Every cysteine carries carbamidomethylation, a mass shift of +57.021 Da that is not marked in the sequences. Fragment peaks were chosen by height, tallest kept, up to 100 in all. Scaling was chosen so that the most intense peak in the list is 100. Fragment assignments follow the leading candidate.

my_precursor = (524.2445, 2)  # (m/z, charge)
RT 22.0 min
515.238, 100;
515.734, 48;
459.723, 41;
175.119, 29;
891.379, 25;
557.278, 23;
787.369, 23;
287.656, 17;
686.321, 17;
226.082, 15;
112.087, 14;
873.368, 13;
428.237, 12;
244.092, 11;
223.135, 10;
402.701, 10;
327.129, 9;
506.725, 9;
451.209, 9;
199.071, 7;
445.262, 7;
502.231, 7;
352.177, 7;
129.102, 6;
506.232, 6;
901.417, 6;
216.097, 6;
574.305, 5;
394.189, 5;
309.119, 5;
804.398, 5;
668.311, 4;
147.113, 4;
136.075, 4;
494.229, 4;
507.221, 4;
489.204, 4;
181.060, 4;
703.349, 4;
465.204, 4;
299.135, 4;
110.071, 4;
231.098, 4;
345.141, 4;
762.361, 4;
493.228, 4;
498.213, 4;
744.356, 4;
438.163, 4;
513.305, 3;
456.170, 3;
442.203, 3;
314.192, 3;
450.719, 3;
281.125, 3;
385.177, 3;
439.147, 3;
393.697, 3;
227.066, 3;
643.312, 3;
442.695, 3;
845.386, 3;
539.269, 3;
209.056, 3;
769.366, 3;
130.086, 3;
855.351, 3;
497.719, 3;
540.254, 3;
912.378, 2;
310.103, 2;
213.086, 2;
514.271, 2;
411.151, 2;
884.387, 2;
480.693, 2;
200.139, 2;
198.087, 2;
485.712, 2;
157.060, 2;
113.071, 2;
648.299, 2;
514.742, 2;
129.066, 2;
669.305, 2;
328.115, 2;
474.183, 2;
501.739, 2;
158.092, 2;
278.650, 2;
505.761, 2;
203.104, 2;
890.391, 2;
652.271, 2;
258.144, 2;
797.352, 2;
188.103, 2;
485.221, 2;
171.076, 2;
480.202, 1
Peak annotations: 175.119 (y1), 445.262 (y3), 574.305 (y4), 287.656 (y4++), 703.349 (y5), 352.177 (y5++), 804.398 (y6), 402.701 (y6++), 459.723 (y7++), 244.092 (b2), 345.141 (b3), 474.183 (b4), 873.368 (b7), 158.092 (y1-NH3), 314.192 (y2-NH3), 428.237 (y3-NH3), 557.278 (y4-NH3), 278.650 (y4-H2O++), 686.321 (y5-NH3), 787.369 (y6-NH3), 393.697 (y6-H2O++), 394.189 (y6-NH3++), 901.417 (y7-NH3), 450.719 (y7-H2O++), 451.209 (y7-NH3++), 226.082 (b2-H2O), 227.066 (b2-NH3), 327.129 (b3-H2O), 328.115 (b3-NH3), 456.170 (b4-H2O), 855.351 (b7-H2O), 216.097 (a2), 515.238 (prec-H2O++), 515.734 (prec-NH3++), 203.104 (internal-TE-CO), 213.086 (internal-TE-H2O), 231.098 (internal-TE), 112.087 (immonium R-NH3)
Hits:
  ENTEENRR 99%
Calculated mass: 1046.4741 Da; Error: +0.3 ppm; Share of listed intensity explained: 68%; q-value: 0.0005; Neutral mass: 1046.474 Da; Cleavage: one end was not made by the enzyme; Order not shown by the fragments: N6-R7

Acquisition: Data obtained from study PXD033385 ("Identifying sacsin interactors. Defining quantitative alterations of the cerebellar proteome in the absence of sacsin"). Species listed for the study: Homo sapiens and Mus musculus. Sample details: strain: C57BL/6; material: cerebellum; genotype: Sacs knockout; extract: whole tissue lysate (8 M urea); method: Orbitrap Exploris 480. Peptides were produced with trypsin as the protease. Fragmented using HCD.